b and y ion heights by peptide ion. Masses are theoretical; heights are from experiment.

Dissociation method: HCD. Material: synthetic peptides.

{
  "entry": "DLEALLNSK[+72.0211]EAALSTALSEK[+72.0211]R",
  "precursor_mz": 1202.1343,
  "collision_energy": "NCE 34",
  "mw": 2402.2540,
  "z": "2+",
  "mass": [175.119,229.118,358.161,375.235,429.198,504.278,542.282,591.310,655.366,704.394,775.431,856.441,876.479,963.511,1076.595,1147.632,1218.669,1347.711,1547.828,1634.859,1748.902,1861.987],
  "rel_int": [323,470,691,444,999,109,604,461,185,230,302,40,265,895,661,587,706,664,285,464,604,195],
  "annotation": ["y1","b2","b3","y2","b4","y3","b5","y4","b6","y5","y6","b8","y7","y8","y9","y10","y11","y12","y13","y14","y15","y16"]
}

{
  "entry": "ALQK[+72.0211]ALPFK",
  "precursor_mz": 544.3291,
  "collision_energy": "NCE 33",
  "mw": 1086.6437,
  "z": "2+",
  "mass": [147.113,185.128,294.181,313.187,388.239,391.234,452.269,504.318,508.811,513.303,575.355,584.340,697.424,775.471,903.530,1016.614],
  "rel_int": [200,189,146,80,10,999,62,164,19,155,223,66,12,349,281,14],
  "annotation": ["y1","b2","y2","b3","y6²⁺","y3","y7²⁺","y4","y8²⁺","b4","y5","b5","b6","y6","y7","y8"]
}

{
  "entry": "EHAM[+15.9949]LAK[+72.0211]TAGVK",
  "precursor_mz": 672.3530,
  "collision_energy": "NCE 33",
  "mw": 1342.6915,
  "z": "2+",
  "mass": [147.113,246.181,267.109,303.203,338.146,374.240,435.213,475.287,485.181,485.737,521.255,539.302,549.766,598.265,607.832,669.302,675.404,746.441,859.525,869.419,970.466,1006.560,1077.597,1098.525,1197.593],
  "rel_int": [301,86,999,249,463,207,24,293,122,44,23,24,20,71,294,73,300,517,445,79,23,301,539,110,31],
  "annotation": ["y1","y2","b2","y3","b3","y4","b7²⁺","y5","b4","b8²⁺","b9²⁺","y10²⁺","b10²⁺","b5","y11²⁺","b6","y6","y7","y8","b7","b8","y9","y10","b10","b11"]
}

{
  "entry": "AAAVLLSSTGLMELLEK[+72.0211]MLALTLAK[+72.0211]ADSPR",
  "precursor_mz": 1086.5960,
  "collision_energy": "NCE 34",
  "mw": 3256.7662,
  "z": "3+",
  "mass": [175.119,214.119,426.271,474.231,545.268,816.421,929.505,1030.553,1143.637,1214.674,1327.758,1470.824],
  "rel_int": [625,155,51,547,130,640,653,390,999,254,535,539],
  "annotation": ["y1","b3","b5","y4","y5","y7","y8","y9","y10","y11","y12","b15"]
}

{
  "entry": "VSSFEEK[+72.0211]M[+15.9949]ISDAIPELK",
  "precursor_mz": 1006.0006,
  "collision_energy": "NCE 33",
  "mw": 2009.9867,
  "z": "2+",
  "mass": [147.113,187.108,260.197,274.140,389.239,421.208,486.292,550.251,570.268,599.376,670.413,679.293,785.440,872.472,879.409,985.556,1026.445,1132.592,1139.529,1332.708,1341.588,1412.625,1461.750,1590.793],
  "rel_int": [56,27,268,14,34,4,999,14,5,62,53,12,36,110,23,61,24,51,9,30,7,10,26,11],
  "annotation": ["y1","b2","y2","b3","y3","b4","y4","b5","b9²⁺","y5","y6","b6","y7","y8","b7","y9","b8","y10","b9","y11","b11","b12","y12","y13"]
}

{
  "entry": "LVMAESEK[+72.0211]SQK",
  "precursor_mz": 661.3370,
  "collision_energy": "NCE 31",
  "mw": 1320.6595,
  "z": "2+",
  "mass": [147.113,213.160,275.171,344.200,346.185,362.203,389.701,415.237,454.222,480.739,489.741,544.280,555.261,562.320,604.795,631.312,691.362,778.394,907.437,960.471,978.474,1109.514,1208.583],
  "rel_int": [102,999,64,145,6,156,20,51,11,12,7,3,57,134,3,18,136,515,479,48,604,843,51],
  "annotation": ["y1","b2","y2","b3","y5²⁺","y3","y6²⁺","b4","y7²⁺","b8²⁺","y8²⁺","b5","y9²⁺","y4","y10²⁺","b6","y5","y6","y7","b8","y8","y9","y10"]
}

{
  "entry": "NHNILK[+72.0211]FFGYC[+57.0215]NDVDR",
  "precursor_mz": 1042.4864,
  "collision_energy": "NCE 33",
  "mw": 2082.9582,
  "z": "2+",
  "mass": [175.119,252.109,290.146,366.152,389.214,479.236,504.241,592.320,792.436,998.400],
  "rel_int": [332,999,34,479,193,396,37,118,142,73],
  "annotation": ["y1","b2","y2","b3","y3","b4","y4","b5","b6","y8"]
}

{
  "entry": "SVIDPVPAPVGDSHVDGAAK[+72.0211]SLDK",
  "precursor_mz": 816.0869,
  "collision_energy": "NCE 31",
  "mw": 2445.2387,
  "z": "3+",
  "mass": [147.113,187.108,300.192,415.219,431.237,462.256,512.271,611.340,662.372,733.409,735.883,736.355,785.889,834.415,861.468,869.934,918.460,967.995,976.495,1016.521,1074.034,1075.563,1212.622,1414.681,1471.702,1667.823,1835.913],
  "rel_int": [259,999,128,256,13,51,82,82,26,100,16,33,66,682,152,129,939,135,261,104,133,75,32,31,34,44,46],
  "annotation": ["y1","b2","b3","b4","y8²⁺","y4","b5","b6","y5","y6","b15²⁺","y14²⁺","y15²⁺","y16²⁺","y8","y17²⁺","y18²⁺","y19²⁺","y9","y20²⁺","y21²⁺","y10","y11","y13","y14","y16","y18"]
}

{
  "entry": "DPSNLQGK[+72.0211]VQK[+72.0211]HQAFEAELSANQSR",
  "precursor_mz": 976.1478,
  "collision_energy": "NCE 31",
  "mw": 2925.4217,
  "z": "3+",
  "mass": [175.119,213.087,300.119,390.210,414.162,504.252,527.246,575.290,655.305,662.322,712.326,775.406,794.379,838.424,894.437,904.448,912.442,958.466,975.485,1008.001,1104.528,1108.059,1136.569,1139.569,1200.599,1251.596,1257.141,1314.162,1322.634,1357.678,1450.692,1587.751,1787.867,1915.926],
  "rel_int": [209,408,444,25,512,377,941,113,259,626,430,411,79,112,149,461,231,218,526,270,365,206,999,100,579,540,424,137,569,91,154,228,77,45],
  "annotation": ["y1","b2","b3","y3","b4","y4","b5","y5","b6","y6","b7","y7","y14²⁺","b14²⁺","y15²⁺","y8","b8","y16²⁺","y9","y17²⁺","y10","y18²⁺","y19²⁺","b10","y20²⁺","y11","y21²⁺","y22²⁺","y12","y23²⁺","y13","y14","y15","y16"]
}

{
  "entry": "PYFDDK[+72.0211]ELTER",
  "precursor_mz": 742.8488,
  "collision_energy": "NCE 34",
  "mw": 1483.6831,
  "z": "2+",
  "mass": [175.119,261.123,518.293,647.336,847.452,962.479,1077.506,1224.574,1387.638],
  "rel_int": [999,168,101,83,173,196,251,533,286],
  "annotation": ["y1","b2","y4","y5","y6","y7","y8","y9","y10"]
}

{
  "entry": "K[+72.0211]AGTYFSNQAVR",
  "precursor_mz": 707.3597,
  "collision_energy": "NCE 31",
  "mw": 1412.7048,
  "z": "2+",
  "mass": [175.119,272.160,274.187,329.182,345.224,411.217,414.200,430.230,471.222,473.283,492.749,571.783,587.326,593.293,607.302,674.358,821.426,941.436,984.490,1085.537,1140.532,1142.559,1213.596],
  "rel_int": [999,246,20,175,38,20,7,60,36,20,10,5,36,13,19,183,305,12,252,98,9,473,167],
  "annotation": ["y1","b2","y2","b3","y3","y7²⁺","b7²⁺","b4","b8²⁺","y4","y8²⁺","y10²⁺","y5","b5","y11²⁺","y6","y7","b8","y8","y9","b10","y10","y11"]
}

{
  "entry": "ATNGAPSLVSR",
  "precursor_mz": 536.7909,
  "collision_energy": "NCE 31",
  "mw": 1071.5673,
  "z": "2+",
  "mass": [173.092,175.119,262.151,281.171,287.135,329.698,344.156,361.219,365.216,415.194,450.749,474.303,501.272,561.336,658.388,729.425,786.447,900.490],
  "rel_int": [114,166,39,4,23,140,97,47,11,47,6,21,21,53,999,87,162,142],
  "annotation": ["b2","y1","y2","y5²⁺","b3","y6²⁺","b4","y3","y7²⁺","b5","y9²⁺","y4","y10²⁺","y5","y6","y7","y8","y9"]
}

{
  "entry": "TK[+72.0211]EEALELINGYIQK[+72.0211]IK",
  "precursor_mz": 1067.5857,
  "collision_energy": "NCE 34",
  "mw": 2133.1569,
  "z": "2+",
  "mass": [147.113,260.197,302.171,431.214,460.313,560.256,588.372,631.293,701.456,744.377,864.519,873.420,921.540,986.504,1035.583,1148.667,1261.751,1390.794,1503.878,1574.915,1703.958,1833.000],
  "rel_int": [224,103,999,551,483,191,471,264,321,194,99,234,464,167,713,666,489,512,311,180,82,178],
  "annotation": ["y1","y2","b2","b3","y3","b4","y4","b5","y5","b6","y6","b7","y7","b8","y8","y9","y10","y11","y12","y13","y14","y15"]
}

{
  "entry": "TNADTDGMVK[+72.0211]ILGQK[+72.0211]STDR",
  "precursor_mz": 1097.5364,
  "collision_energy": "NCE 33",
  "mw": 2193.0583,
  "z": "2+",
  "mass": [175.119,216.098,287.135,290.146,391.194,402.162,478.226,503.210,618.237,675.258,678.342,806.299,806.400,863.422,905.367,976.506,1089.590,1105.483,1289.706,1388.774,1519.815,1576.836,1691.863,1792.911,1907.938,1978.975],
  "rel_int": [420,316,101,44,66,95,170,31,35,35,168,57,111,940,44,865,716,27,999,488,78,334,165,112,52,25],
  "annotation": ["y1","b2","b3","y2","y3","b4","y4","b5","b6","b7","y5","b8","y6","y7","b9","y8","y9","b10","y10","y11","y12","y13","y14","y15","y16","y17"]
}